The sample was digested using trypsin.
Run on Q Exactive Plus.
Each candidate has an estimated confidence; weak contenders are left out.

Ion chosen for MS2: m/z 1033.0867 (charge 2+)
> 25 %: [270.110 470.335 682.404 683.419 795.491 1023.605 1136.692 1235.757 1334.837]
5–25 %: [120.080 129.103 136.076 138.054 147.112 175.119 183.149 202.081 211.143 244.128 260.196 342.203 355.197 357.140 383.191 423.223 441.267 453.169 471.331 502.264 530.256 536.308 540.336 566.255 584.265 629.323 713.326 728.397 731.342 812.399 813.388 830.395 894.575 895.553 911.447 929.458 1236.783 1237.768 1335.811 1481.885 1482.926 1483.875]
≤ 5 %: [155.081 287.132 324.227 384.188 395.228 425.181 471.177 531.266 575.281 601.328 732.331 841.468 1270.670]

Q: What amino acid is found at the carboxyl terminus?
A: Lysine, K.

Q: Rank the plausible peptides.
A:
1) GGSPGDLFVVIEVIPDPILK (99%)

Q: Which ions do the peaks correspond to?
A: y6 at 682.40 | y4 at 470.34 | int. PGD at 270.11 | y11 at 1235.76 | y10 at 1136.69 | y12 at 1334.84 | y9 at 1023.61 | y7 at 795.49 | int. PGDLFV at 629.32 | b6-H2O at 453.17 | immonium F at 120.08 | y8 at 894.58 | int. PGDL at 383.19 | y13 at 1481.89 | b7-H2O at 566.26 | int. IPDP at 423.22 | int. PGDLF at 530.26 | b9-H2O at 812.40 | int. PDPIL at 536.31 | b8 at 731.34 | y2 at 260.20 | b7 at 584.27 | b8-H2O at 713.33 | int. IP at 211.14 | b9 at 830.40 | int. IP-CO at 183.15 | b3 at 202.08 | int. SPGD at 357.14 | int. VIE at 342.20 | y1-H2O at 129.10 | b10 at 929.46 | b10-H2O at 911.45 | int. VVIE at 441.27 | y1 at 147.11 | b6 at 471.18 | int. PIL at 324.23 | b13 at 1270.67 | int. PG at 155.08

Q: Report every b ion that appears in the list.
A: b3, b6, b7, b8, b9, b10 and b13.